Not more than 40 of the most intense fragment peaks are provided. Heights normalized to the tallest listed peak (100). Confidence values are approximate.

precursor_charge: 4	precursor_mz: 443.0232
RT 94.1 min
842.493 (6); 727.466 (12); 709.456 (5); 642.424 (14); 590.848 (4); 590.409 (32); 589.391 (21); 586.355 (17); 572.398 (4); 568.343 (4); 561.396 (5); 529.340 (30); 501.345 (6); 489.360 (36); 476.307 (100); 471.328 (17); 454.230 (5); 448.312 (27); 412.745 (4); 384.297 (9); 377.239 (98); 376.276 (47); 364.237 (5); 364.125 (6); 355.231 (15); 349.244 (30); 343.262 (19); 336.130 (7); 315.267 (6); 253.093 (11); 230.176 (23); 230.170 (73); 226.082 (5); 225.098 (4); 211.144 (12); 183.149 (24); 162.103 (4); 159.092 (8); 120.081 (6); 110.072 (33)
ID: (tmt)-FVLPLQDHTIK(tmt), 0.99
Elemental formula: C78[13C]8H139N17[15N]2O20
Precursor error: -0.9 ppm
Protein match: Coatomer subunit beta (COPB1, P53618)
Position in protein: 65-75
Organism: Homo sapiens
Observed mass: 1768.064 Da
Order not fixed by the main ion series: P4-Q6
Marked peaks: y(1) 376.276; y(2) 489.360; y(3) 590.409; y(4) 727.466; y(4)++ 364.237; y(5) 842.493; y(8)++ 590.848; b(1) 377.239; b(2) 476.307; b(3) 589.391; y(3)-H2O 572.398; y(4)-H2O 709.456; y(4)-H2O++ 355.231; y(5)-H2O++ 412.745; a(1) 349.244; a(2) 448.312; a(3) 561.396; internal-LP-CO 183.149; internal-LP 211.144; internal-DH-CO 225.098; internal-DH 253.093; internal-PLQD 454.230; immonium H 110.072; immonium F 120.081; cleaved tag 230.170

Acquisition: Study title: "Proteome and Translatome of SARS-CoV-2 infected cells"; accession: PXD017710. The sample was prepared from Homo sapiens. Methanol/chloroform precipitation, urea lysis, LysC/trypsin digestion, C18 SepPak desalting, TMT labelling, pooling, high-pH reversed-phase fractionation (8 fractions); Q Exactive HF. Sample details: run type: fraction series; material: cells; fraction: 7. Proteins were proteolysed with trypsin. Instrument and fragmentation method: Q Exactive HF, HCD.